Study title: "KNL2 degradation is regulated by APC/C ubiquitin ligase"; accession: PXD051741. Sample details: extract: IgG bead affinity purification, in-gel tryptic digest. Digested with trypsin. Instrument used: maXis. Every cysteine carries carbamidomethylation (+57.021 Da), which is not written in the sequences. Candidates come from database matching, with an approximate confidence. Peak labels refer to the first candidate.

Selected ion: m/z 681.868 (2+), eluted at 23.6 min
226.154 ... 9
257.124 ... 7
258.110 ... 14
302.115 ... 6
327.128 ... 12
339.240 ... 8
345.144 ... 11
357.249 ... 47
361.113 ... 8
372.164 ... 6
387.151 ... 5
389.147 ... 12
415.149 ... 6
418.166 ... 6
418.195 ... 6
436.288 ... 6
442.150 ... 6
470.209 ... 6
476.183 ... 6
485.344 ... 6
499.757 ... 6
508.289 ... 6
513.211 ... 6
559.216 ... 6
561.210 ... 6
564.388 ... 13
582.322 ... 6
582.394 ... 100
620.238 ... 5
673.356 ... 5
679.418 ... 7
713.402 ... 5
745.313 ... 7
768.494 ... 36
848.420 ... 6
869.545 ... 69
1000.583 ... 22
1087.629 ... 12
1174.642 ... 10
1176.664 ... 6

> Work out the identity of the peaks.
357.249: y3 +PLK, 485.344: y4 +K, 582.394: y5 +P, 768.494: y7 +SV, 869.545: y8 +T, 1000.583: y9 +M, 1087.629: y10 +S, 1174.642: y11 +S, 339.240: y3-18, 258.110: b3-18, 345.144: b4-18, 476.183: b5-18, 673.356: prec-17(2+), 226.154: int PK, 436.288: int PKPL

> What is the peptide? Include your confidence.
STSSMTSVPKPLK (very strong)

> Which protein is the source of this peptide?
26S proteasome non-ATPase regulatory subunit 2 homolog A (RPN1A, Q9SIV2), residues 79 to 91 (other genes whose proteins hold it: 5).

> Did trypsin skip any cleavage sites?
The peptide contains none.

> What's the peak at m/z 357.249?
m/z 357.249 corresponds to y3, i.e. the last 3 residues (PLK), charge 1+.